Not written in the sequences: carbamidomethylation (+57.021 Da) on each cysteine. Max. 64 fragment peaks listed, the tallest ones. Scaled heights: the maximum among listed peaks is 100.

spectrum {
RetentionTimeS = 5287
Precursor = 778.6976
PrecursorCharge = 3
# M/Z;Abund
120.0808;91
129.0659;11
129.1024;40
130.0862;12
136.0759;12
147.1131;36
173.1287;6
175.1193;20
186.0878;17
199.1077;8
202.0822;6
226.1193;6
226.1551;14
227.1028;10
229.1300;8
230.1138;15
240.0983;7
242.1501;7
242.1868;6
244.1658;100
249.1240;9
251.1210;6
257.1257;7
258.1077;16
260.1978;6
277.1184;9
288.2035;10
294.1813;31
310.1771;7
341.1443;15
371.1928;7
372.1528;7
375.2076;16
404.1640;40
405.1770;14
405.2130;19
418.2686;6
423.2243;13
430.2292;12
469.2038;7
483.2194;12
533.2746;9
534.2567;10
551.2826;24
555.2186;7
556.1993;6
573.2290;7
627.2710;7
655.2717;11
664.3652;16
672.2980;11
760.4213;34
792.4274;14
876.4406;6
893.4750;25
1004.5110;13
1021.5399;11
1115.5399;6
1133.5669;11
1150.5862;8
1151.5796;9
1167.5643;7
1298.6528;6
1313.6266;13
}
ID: AGGAN(deam)SNVFSMFEQTQIQEFK (confidence 0.95)
Calculated mass: 2333.0634 Da | Cleavages seen: 15 of 20 | Species: Homo sapiens | Measured neutral mass: 2333.071 Da | Order taken from the database: A1-G2, S6-N7, F9-F12
What each peak is:
imm. F: 120.0808
b2: 129.0659
y1-H2O: 129.1024
y1-NH3: 130.0862
y1: 147.1131
b3: 186.0878
internal SN: 202.0822
a4: 229.1300
internal QT: 230.1138
internal EQ-H2O: 240.0983
internal QI: 242.1501
internal FE-CO: 249.1240
b4: 257.1257
internal EQ: 258.1077
internal FE: 277.1184
y2: 294.1813
internal IQE: 371.1928
b5: 372.1528
internal FEQ: 405.1770
y3-H2O: 405.2130
y3: 423.2243
y4-H2O: 533.2746
y4-NH3: 534.2567
y4: 551.2826
b7-H2O: 555.2186
b7-NH3: 556.1993
b7: 573.2290
b8-NH3: 655.2717
y5: 664.3652
b8: 672.2980
y6: 792.4274
y7-NH3: 876.4406
y7: 893.4750
y8-NH3: 1004.5110
y8: 1021.5399
y9-NH3: 1133.5669
y9: 1150.5862
y9 iso1: 1151.5796

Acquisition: Sample organism: Homo sapiens. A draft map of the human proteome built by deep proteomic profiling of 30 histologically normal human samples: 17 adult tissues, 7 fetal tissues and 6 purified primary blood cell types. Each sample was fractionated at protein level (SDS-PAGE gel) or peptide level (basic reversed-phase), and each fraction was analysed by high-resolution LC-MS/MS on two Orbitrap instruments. Experimental condition: clinical group: histologically normal; time: fetal; material: heart; extract: basic reversed-phase peptide fractionation; method: basic reversed-phase fractionation, LTQ Orbitrap Elite; fraction: 10. Proteins were subjected to digestion with trypsin. Peptides were fragmented with HCD.